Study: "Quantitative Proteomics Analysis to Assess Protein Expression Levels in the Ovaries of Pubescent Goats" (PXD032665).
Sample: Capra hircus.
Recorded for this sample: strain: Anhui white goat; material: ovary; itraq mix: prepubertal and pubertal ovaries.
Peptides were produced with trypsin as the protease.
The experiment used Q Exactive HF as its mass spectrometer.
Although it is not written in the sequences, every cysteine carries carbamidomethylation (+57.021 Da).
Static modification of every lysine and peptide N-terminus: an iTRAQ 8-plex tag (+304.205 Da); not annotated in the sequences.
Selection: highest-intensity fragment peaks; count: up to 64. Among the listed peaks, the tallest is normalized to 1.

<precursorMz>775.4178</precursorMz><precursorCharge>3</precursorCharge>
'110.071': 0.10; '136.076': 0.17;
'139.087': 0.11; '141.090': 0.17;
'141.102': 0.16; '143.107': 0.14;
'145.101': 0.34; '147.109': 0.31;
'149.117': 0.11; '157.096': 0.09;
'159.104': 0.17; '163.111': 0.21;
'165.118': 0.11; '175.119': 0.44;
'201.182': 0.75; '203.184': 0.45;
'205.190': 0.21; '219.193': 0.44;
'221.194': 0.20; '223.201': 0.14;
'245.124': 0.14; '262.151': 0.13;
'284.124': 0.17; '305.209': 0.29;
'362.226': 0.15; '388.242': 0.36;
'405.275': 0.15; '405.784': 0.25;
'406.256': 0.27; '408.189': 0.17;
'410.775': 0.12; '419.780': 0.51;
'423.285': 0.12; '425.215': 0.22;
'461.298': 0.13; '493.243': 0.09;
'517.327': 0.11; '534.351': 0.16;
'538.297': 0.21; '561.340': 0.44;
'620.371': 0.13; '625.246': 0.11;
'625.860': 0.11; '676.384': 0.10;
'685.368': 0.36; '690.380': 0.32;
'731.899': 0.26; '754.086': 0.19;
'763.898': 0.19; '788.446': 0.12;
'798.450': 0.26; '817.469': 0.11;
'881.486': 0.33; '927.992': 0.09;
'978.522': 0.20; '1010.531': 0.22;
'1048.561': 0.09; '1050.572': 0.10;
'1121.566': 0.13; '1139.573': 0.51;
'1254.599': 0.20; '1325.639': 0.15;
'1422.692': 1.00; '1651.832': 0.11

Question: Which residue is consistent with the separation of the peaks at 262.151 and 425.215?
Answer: gap=163.064; residue=tyrosine (Y); residue mass=163.063

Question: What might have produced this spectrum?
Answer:
  TKPADEEM[Oxidation]LFIYSR, probability 0.99

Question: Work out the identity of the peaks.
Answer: 136.08: imm Y, 175.12: y1, 245.12: y2-NH3, 262.15: y2, 284.12: internal PAD, 305.21: cleaved tag, 406.26: b1, 408.19: y3-NH3, 410.78: b2-H2O++, 419.78: b2++, 425.22: y3, 538.30: y4, 561.34: b5++, 625.86: b6++, 685.37: y5, 690.38: b7++, 754.09: prec-CH4SO+++, 763.90: b8++, 798.45: y6, 881.49: y7-CH4SO, 1010.53: y8-CH4SO, 1139.57: y9-CH4SO, 1254.60: y10-CH4SO, 1325.64: y11-CH4SO, 1422.69: y12-CH4SO